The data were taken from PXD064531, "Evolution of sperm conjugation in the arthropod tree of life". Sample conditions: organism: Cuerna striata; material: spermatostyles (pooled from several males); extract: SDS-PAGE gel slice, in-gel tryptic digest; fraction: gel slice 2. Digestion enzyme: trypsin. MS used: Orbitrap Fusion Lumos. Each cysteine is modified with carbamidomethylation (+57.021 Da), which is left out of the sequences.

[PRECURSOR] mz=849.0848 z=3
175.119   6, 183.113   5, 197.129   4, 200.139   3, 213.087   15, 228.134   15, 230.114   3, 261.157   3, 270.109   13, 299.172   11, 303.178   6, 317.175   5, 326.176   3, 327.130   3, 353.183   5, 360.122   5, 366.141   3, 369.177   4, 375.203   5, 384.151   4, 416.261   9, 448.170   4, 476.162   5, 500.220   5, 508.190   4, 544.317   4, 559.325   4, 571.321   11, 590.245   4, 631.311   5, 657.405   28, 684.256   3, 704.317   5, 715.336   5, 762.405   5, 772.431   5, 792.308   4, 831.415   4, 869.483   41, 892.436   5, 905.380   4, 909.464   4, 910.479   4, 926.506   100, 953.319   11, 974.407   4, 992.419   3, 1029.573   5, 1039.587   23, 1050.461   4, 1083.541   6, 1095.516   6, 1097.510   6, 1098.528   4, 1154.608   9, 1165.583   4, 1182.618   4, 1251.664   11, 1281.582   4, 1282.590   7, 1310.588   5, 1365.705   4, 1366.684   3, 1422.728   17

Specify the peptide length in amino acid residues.
Peptide length = 25 residues.

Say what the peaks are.
y1 +R at 175.119, y3 +GA at 303.178, y4 +L at 416.261, y5 +Q at 544.317, y6 +L at 657.405, y7 +D at 772.431, y8 +P at 869.483, y9 +G at 926.506, y10 +L at 1039.587, y11 +D at 1154.608, y12 +P at 1251.664, y14 +GG at 1365.705, y15 +G at 1422.728, b2 +QT at 230.114, b4 +M[+15.9949]M at 508.190, b2-NH3 at 213.087, b3-NH3 at 360.122, b7-H2O at 792.308, b8-H2O at 905.380, b9-H2O at 992.419, LGG internal at 228.134, GPD internal at 270.109, QLG internal at 299.172, GGPD internal at 327.130

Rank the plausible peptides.
QTM[+15.9949]MQSSISLGGGPDLGPDLQLGAR (85%); else QTMM[+15.9949]QSSISLGGGPDLGPDLQLGAR (15%)
The fragments leave the site open.

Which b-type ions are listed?
b2 and b4.